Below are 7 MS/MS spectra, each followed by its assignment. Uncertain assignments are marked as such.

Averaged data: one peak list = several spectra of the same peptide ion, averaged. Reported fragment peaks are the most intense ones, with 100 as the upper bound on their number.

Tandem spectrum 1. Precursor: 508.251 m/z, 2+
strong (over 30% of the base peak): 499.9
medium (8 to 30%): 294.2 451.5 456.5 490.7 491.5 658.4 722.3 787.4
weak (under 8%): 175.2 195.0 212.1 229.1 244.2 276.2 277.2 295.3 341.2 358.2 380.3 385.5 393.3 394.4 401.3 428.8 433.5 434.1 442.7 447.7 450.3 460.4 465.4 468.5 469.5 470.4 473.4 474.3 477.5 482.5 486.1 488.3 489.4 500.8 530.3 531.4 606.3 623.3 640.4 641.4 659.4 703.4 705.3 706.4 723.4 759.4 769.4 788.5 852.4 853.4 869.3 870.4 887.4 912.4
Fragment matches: {"212.1": "b2-NH3", "229.1": "b2", "294.2": "y2", "341.2": "b3-NH3", "358.2": "b3", "393.3": "y3", "394.4": "y3 M+1", "451.5": "y7++", "486.1": "b4", "530.3": "y4", "531.4": "y4 M+1", "623.3": "b5", "641.4": "y5-NH3", "658.4": "y5", "659.4": "y5 M+1", "705.3": "b6-NH3", "706.4": "b6-NH3 M+1", "722.3": "b6", "723.4": "b6 M+1", "787.4": "y6", "788.5": "y6 M+1", "852.4": "b7-NH3", "853.4": "b7-NH3 M+1", "869.3": "b7", "870.4": "b7 M+1"}
Proposed peptide: NNEQHVFK
Certainty: secure, 99%
Calculated monoisotopic mass: 1014.4883 Da
Bond coverage: 7 of 7
Order taken from the database: none

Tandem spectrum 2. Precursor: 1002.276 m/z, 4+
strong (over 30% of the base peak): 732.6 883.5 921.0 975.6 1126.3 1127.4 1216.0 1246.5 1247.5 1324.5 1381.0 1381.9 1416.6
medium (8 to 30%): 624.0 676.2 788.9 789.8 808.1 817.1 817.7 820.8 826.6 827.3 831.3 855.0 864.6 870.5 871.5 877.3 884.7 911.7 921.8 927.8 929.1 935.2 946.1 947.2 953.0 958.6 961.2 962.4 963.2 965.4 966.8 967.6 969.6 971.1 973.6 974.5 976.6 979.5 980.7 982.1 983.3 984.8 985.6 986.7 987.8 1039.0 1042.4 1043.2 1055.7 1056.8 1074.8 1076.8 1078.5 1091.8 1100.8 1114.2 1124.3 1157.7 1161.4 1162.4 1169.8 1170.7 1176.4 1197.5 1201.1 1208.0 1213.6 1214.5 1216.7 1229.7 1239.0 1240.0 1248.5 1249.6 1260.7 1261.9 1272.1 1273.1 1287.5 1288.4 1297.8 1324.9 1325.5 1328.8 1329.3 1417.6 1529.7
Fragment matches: {"732.6": "b13++", "883.5": "b24+++", "921.0": "b25+++", "962.4": "y18++", "1042.4": "b18++", "1076.8": "y20++ or b30+++", "1078.5": "y9", "1091.8": "b19++", "1213.6": "b11", "1214.5": "b11 M+1", "1216.0": "y22++", "1246.5": "y11", "1247.5": "y11 M+1", "1272.1": "y23++", "1324.5": "b24++", "1328.8": "y24++", "1381.0": "b25++", "1416.6": "y13", "1417.6": "y13 M+1", "1529.7": "y14"}
Proposed peptide: ILTGDHVNHLIHLIYDLDVASHIGLPANANLEEFNK
Certainty: secure, 99%
Calculated monoisotopic mass: 4005.0748 Da
Bond coverage: 11 of 35
Order taken from the database: I1-I11, Y15-D18, A20-H22, P26-A27, N28-K36

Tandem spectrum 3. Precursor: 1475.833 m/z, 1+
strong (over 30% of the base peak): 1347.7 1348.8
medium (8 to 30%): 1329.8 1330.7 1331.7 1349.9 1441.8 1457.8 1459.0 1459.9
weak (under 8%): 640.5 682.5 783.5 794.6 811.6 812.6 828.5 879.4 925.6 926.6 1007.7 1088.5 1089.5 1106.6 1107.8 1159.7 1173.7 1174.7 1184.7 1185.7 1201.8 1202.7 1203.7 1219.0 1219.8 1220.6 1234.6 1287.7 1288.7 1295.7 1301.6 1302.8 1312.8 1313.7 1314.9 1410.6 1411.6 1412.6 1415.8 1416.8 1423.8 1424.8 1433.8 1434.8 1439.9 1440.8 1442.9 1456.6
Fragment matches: {"1329.8": "b12 or y12-H2O", "1330.7": "y12-NH3", "1331.7": "y12-NH3 M+1", "1347.7": "y12", "1348.8": "y12 M+1", "1457.8": "precursor-H2O", "1459.0": "precursor-NH3"}
Proposed peptide: KIGAVGRENYLQK
Certainty: secure, 99%
Calculated monoisotopic mass: 1474.8256 Da
Bond coverage: 1 of 12
Order taken from the database: I2-K13

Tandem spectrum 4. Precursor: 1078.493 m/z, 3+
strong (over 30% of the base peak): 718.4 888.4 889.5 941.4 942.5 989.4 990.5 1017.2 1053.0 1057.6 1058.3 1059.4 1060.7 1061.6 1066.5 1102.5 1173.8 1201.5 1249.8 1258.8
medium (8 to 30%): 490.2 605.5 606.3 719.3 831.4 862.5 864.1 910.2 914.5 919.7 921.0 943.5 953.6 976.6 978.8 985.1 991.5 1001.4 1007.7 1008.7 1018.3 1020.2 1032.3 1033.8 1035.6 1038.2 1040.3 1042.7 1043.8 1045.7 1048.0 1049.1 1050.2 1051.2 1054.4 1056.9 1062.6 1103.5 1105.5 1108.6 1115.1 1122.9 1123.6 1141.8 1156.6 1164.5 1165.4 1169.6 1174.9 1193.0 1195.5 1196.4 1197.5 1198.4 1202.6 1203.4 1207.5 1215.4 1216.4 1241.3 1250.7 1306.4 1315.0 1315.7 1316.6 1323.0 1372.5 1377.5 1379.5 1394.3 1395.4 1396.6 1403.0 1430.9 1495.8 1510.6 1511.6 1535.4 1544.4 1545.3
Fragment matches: {"490.2": "y4", "718.4": "y6", "719.3": "y6 M+1", "831.4": "y7", "862.5": "y15++", "888.4": "y8", "889.5": "y8 M+1", "976.6": "y17++", "989.4": "y9", "990.5": "y9 M+1", "1017.2": "b17++", "1020.2": "y18++", "1057.6": "b18-H2O++", "1066.5": "b9 or b18++", "1102.5": "y10", "1103.5": "y10 M+1", "1122.9": "b19++", "1173.8": "b20++", "1195.5": "b10", "1196.4": "b10 M+1", "1201.5": "y11", "1202.6": "y11 M+1", "1258.8": "b22++", "1315.0": "b23++", "1372.5": "b24++", "1510.6": "b13", "1511.6": "b13 M+1", "1544.4": "b27++"}
Proposed peptide: ISNDC[+57.0215]PEHLESIDSM[+15.9949]C[+57.0215]QVLTGLIDDEVK
Certainty: secure, 99%
Calculated monoisotopic mass: 3232.4574 Da
Bond coverage: 12 of 27
Order taken from the database: I1-E10, I12-D13, S14-Q17, D25-V27

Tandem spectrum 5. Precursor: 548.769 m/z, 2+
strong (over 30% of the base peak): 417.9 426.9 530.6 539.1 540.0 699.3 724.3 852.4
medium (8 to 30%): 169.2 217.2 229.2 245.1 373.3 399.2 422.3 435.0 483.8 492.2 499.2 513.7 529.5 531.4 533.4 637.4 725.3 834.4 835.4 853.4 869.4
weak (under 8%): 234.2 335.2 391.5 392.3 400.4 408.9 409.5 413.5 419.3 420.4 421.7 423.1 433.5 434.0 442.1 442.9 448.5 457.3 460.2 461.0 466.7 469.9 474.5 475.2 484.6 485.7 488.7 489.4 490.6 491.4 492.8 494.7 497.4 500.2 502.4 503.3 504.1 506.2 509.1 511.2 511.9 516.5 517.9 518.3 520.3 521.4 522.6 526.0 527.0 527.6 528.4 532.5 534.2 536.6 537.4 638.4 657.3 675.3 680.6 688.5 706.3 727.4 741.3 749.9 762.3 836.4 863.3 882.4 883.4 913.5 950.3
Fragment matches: {"217.2": "a2 or y2-NH3", "234.2": "y2", "245.1": "b2", "335.2": "y3", "373.3": "b3", "417.9": "y8-H2O++", "422.3": "y4", "423.1": "y4 M+1", "426.9": "y8++", "460.2": "b4", "492.2": "y9++", "540.0": "precursor-H2O++", "637.4": "y6", "638.4": "y6 M+1", "657.3": "b6-H2O", "675.3": "b6", "706.3": "y7-H2O", "724.3": "y7", "725.3": "y7 M+1", "762.3": "b7", "834.4": "y8-H2O", "835.4": "y8-NH3 or a8", "852.4": "y8", "853.4": "y8 M+1", "863.3": "b8"}
Proposed peptide: LMQSSQSTSK
Certainty: secure, 99%
Calculated monoisotopic mass: 1095.5230 Da
Bond coverage: 7 of 9
Order taken from the database: S5-Q6, S9-K10

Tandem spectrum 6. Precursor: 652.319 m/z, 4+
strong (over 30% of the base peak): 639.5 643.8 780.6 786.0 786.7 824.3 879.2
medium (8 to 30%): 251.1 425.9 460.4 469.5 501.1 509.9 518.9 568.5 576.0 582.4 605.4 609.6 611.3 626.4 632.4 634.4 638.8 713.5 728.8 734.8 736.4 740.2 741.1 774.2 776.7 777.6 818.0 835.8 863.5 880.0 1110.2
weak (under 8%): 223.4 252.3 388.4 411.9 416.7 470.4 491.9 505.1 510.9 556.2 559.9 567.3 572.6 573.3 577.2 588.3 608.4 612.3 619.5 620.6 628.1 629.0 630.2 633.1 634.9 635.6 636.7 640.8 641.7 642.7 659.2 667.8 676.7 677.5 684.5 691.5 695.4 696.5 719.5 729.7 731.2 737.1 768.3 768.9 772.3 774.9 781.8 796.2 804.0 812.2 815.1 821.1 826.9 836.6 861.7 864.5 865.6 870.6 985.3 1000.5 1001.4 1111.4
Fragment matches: {"251.1": "b2", "388.4": "y3", "425.9": "b8++", "469.5": "b9++", "501.1": "y9++", "518.9": "b10++", "568.5": "b11++", "588.3": "y5", "611.3": "b17+++", "626.4": "b6", "632.4": "y17+++", "695.4": "b7-H2O", "696.5": "b7-H2O M+1", "713.5": "b7", "736.4": "y13++", "740.2": "b14++", "786.0": "y14++", "835.8": "y15++", "863.5": "y8", "864.5": "y8 M+1", "879.2": "y16++", "1000.5": "y9", "1001.4": "y9 M+1", "1110.2": "b21++"}
Proposed peptide: HLSNSSSHSVVTNQQHSSTAELQK
Certainty: secure, 99%
Calculated monoisotopic mass: 2605.2481 Da
Bond coverage: 13 of 23
Order taken from the database: H1-L2, S3-S6, T12-Q14, S18-T19, A20-E21, L22-K24

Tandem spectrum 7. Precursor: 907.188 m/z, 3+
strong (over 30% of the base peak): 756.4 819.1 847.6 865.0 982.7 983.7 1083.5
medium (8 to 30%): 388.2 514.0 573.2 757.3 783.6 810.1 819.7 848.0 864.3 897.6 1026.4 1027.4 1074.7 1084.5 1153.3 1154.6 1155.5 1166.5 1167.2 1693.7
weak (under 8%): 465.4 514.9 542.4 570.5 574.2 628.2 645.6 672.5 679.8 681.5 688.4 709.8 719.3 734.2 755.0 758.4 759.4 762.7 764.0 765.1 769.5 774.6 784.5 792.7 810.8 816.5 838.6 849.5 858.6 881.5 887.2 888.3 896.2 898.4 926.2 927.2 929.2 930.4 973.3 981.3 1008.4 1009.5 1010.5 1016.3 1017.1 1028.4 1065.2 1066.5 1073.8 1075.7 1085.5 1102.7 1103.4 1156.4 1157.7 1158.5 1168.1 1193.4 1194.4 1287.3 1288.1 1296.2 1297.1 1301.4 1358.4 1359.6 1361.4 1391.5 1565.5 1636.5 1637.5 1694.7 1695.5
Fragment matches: {"514.0": "y10++", "783.6": "b13++", "819.1": "b14++", "847.6": "b15++", "897.6": "y18++", "926.2": "b7", "927.2": "b7 M+1", "1009.5": "y10-NH3", "1026.4": "y10", "1027.4": "y10 M+1", "1066.5": "y11-NH3", "1083.5": "y11", "1084.5": "y11 M+1", "1154.6": "y12", "1155.5": "y12 M+1", "1693.7": "b15", "1694.7": "b15 M+1"}
Proposed peptide: MELRPWLLWVVAAAGALVLLAAEAR
Certainty: uncertain, 60%
Runners-up: something unlisted - uncertain, 40%

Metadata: The material is from Rattus norvegicus. These are CID spectra. Low-resolution MS/MS; allow 0.5 m/z on fragment masses.